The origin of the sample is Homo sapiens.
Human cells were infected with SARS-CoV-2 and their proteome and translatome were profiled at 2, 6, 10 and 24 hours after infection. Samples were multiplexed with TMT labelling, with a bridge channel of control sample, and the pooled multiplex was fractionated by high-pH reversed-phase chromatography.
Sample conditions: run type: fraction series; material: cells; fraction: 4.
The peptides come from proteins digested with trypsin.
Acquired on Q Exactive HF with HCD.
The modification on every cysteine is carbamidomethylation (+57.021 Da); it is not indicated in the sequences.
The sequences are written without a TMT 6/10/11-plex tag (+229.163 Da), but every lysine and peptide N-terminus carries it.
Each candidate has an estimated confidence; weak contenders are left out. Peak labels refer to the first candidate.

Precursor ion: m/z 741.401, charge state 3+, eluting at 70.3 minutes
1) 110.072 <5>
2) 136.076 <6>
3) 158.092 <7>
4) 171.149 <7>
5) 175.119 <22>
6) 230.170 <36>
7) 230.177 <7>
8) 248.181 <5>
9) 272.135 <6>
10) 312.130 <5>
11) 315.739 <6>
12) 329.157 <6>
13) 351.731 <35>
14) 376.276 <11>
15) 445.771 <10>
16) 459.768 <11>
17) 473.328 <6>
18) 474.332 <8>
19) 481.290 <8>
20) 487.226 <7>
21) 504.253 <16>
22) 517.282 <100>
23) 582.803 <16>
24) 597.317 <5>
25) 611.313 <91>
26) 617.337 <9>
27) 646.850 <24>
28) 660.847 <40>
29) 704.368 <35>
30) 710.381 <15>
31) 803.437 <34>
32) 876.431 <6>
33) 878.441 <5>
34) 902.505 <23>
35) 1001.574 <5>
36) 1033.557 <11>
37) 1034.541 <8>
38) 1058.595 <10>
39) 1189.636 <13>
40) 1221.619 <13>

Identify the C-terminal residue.
The residue is arginine (R).

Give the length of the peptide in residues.
Length: 17 residues.

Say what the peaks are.
175.119	y1
504.253	y5
617.337	y6
704.368	y7
803.437	y8
902.505	y9
1001.574	y10
1058.595	y11
1189.636	y12
351.731	b2^2+
459.768	b4^2+
1033.557	b5
517.282	b5^2+
582.803	b6^2+
1221.619	b7
611.313	b7^2+
660.847	b8^2+
710.381	b9^2+
158.092	y1-NH3
272.135	y2-NH3
329.157	y3-NH3
487.226	y5-NH3
230.170	intact tag

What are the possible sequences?
KDSEDMGVVVSLGTGNR (near certain, 99%)